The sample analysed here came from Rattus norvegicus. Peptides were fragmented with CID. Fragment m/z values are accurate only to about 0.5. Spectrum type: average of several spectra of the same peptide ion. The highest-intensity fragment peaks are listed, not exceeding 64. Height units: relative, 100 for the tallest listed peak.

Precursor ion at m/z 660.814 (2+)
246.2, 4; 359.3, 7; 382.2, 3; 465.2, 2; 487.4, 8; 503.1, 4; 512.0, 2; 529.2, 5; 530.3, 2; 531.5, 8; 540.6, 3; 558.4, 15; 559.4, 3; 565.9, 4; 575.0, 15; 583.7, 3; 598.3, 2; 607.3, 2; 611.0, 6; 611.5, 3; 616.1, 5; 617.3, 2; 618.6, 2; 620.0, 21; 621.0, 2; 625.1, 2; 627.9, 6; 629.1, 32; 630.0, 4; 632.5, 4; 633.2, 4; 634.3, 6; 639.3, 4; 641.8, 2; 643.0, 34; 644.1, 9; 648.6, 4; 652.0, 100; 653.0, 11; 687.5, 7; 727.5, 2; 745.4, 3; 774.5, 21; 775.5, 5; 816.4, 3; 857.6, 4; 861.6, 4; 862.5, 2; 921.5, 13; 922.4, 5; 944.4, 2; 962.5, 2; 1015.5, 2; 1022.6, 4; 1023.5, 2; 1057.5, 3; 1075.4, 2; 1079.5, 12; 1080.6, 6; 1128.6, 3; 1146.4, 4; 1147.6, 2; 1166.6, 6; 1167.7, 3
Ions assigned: 246.2 [y2] | 359.3 [y3] | 487.4 [y4] | 558.4 [y5] | 687.5 [y6] | 774.5 [y7] | 921.5 [y8] | 1022.6 [y9] | 1079.5 [y10] | 1166.6 [y11] | 634.3 [b7] | 962.5 [b10] | 575.0 [y11-H2O(2+)] | 382.2 [b5-H2O] | 529.2 [b6-H2O] | 745.4 [b8-H2O] | 816.4 [b9-H2O] | 944.4 [b10-H2O] | 1057.5 [b11-H2O] | 1128.6 [b12-H2O] | 652.0 [p-H2O(2+)] | 530.3 [b6-H2O isotope] | 559.4 [y5 isotope] | 775.5 [y7 isotope] | 922.4 [y8 isotope] | 1023.5 [y9 isotope] | 1080.6 [y10 isotope] | 1167.7 [y11 isotope]
Likeliest peptide: GPSGTM(+15.99)SEAQLAR
Confidence: almost certain
Could also be: none
Modifications: oxidation on M6 | Matched intensity: 56% | Backbone bonds with an ion: 10 of 12 | Stretches of unproven order: G1-P2, A12-R13